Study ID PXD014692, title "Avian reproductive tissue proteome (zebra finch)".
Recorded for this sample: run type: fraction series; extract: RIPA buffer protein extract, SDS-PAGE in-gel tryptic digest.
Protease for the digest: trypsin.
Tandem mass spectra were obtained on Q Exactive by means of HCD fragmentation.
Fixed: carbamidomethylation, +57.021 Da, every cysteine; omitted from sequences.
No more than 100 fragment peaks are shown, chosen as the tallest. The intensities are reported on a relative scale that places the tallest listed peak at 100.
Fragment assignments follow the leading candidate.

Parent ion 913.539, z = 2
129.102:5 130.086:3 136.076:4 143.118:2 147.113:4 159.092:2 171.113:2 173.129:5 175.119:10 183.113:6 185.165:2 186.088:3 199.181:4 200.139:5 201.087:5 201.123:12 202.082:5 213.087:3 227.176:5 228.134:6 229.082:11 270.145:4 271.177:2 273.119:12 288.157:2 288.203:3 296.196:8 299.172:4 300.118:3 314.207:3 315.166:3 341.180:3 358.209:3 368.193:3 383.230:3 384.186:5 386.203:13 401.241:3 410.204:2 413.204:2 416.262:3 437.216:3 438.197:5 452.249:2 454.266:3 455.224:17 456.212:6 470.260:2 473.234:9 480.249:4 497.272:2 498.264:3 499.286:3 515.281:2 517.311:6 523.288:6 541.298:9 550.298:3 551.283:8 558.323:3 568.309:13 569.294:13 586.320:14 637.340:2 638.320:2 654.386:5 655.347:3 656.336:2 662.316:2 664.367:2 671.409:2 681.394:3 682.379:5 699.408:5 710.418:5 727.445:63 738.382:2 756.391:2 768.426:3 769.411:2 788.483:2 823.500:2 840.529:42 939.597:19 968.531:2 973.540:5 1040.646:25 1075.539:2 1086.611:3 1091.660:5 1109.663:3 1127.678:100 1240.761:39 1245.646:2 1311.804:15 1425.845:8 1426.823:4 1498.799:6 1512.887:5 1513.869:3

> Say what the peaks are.
175.119 → y1 +R
288.203 → y2 +L
416.262 → y3 +Q
517.311 → y4 +T
727.445 → y6 +PI
840.529 → y7 +L
939.597 → y8 +V
1040.646 → y9 +T
1127.678 → y10 +S
1240.761 → y11 +I
1311.804 → y12 +A
1425.845 → y13 +N
1512.887 → y14 +S
201.123 → b2 +LS
314.207 → b3 +L
401.241 → b4 +S
515.281 → b5 +N
586.320 → b6 +A
699.408 → b7 +I
271.177 → y2-17
710.418 → y6-17
823.500 → y7-17
1109.663 → y10-18
183.113 → b2-18
296.196 → b3-18
383.230 → b4-18
497.272 → b5-18
568.309 → b6-18
569.294 → b6-17
681.394 → b7-18
682.379 → b7-17
768.426 → b8-18
769.411 → b8-17
173.129 → a2
558.323 → a6
671.409 → a7
186.088 → NA internal
202.082 → SN internal
270.145 → SLS-18 internal
273.119 → SNA internal
288.157 → SLS internal
299.172 → NAI internal
315.166 → LSN internal
386.203 → LSNA internal

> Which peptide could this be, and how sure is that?
LSLSNAISTVLPITQLR (0.99)

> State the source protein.
Dynein heavy chain, cytosolic (DYNC1H1, H0ZRE3), residues 4238 to 4254.

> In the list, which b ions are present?
b2, b3, b4, b5, b6 and b7.

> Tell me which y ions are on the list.
y1, y2, y3, y4, y6, y7, y8, y9, y10, y11, y12, y13 and y14.